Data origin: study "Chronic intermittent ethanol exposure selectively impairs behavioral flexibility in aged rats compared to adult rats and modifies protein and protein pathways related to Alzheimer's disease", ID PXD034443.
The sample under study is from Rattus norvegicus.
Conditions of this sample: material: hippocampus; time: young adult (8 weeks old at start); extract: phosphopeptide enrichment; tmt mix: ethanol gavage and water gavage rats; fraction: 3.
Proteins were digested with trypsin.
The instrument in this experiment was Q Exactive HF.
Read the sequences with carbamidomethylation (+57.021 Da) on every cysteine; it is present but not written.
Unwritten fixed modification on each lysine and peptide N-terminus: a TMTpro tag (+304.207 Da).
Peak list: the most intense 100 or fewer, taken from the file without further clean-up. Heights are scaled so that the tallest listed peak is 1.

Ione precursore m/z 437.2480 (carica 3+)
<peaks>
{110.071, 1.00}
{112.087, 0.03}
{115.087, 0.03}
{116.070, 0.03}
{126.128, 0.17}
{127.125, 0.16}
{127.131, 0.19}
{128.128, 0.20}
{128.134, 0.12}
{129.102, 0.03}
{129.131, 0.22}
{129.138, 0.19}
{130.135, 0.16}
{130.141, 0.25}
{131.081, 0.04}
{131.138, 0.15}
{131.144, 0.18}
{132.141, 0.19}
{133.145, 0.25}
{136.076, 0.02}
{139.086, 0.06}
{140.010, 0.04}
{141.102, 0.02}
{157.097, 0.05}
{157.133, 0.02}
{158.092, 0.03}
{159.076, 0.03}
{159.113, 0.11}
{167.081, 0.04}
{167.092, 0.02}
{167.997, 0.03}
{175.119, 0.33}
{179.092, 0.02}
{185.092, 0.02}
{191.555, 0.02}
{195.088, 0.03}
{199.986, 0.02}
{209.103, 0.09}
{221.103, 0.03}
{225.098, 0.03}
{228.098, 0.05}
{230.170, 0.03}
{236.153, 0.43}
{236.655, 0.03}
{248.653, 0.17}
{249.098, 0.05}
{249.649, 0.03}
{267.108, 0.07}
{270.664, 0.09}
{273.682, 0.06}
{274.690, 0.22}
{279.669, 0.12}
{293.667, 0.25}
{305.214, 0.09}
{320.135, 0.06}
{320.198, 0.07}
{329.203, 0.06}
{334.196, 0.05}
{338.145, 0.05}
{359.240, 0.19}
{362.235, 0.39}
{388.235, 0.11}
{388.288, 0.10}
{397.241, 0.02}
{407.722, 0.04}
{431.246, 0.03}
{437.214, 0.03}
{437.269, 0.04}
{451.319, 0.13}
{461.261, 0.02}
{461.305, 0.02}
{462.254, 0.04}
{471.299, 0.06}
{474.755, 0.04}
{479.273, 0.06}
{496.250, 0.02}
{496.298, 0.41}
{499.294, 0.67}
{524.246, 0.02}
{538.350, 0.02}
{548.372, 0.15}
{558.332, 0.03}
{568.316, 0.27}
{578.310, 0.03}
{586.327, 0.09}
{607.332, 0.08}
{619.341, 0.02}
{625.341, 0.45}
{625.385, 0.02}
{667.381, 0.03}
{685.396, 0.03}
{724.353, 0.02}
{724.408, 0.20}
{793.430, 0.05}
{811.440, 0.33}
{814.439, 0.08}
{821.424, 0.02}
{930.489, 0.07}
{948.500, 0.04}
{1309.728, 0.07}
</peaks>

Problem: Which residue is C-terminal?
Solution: Arginine (R)

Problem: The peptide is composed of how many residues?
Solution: It has 9 residues.

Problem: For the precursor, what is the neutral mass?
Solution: A neutral mass of 1308.722 Da follows from (m/z − 1.00728) × 3.

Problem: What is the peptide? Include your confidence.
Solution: GHSVEHALR, almost certain, 99%

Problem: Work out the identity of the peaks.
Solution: {"110.071": "immonium H", "112.087": "immonium R-NH3", "126.128": "reporter ion", "127.125": "reporter ion", "127.131": "reporter ion", "128.128": "reporter ion", "128.134": "reporter ion", "129.131": "reporter ion", "129.138": "reporter ion", "130.135": "reporter ion", "130.141": "reporter ion", "131.138": "reporter ion", "131.144": "reporter ion", "132.141": "reporter ion", "133.145": "reporter ion", "158.092": "y1-NH3", "175.119": "y1", "209.103": "int HA", "225.098": "int HS", "248.653": "y4++", "249.098": "int EH-H2O", "267.108": "int EH", "293.667": "b3++", "305.214": "cleaved tag", "320.135": "int EHA-H2O", "334.196": "b4-H2O++", "338.145": "int EHA", "359.240": "y3", "362.235": "b1", "407.722": "b5++", "431.246": "p-H2O+++", "437.214": "int VEHA", "471.299": "a2", "474.755": "y8++", "479.273": "y4-NH3", "496.298": "y4", "499.294": "b2", "558.332": "a3", "568.316": "b8++", "586.327": "b3", "607.332": "y5-H2O", "625.341": "y5", "667.381": "b4-H2O", "685.396": "b4", "724.408": "y6", "793.430": "y7-H2O", "811.440": "y7", "814.439": "b5", "930.489": "y8-H2O", "948.500": "y8", "1309.728": "p"}

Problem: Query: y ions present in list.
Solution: y1, y3, y4, y5, y6, y7 and y8.

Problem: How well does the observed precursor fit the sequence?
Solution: Using the theoretical m/z of 437.2481, one obtains an error of -0.1 ppm.

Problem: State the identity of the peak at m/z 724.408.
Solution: m/z 724.408 is y6: the last 6 residues (VEHALR), charge 1+.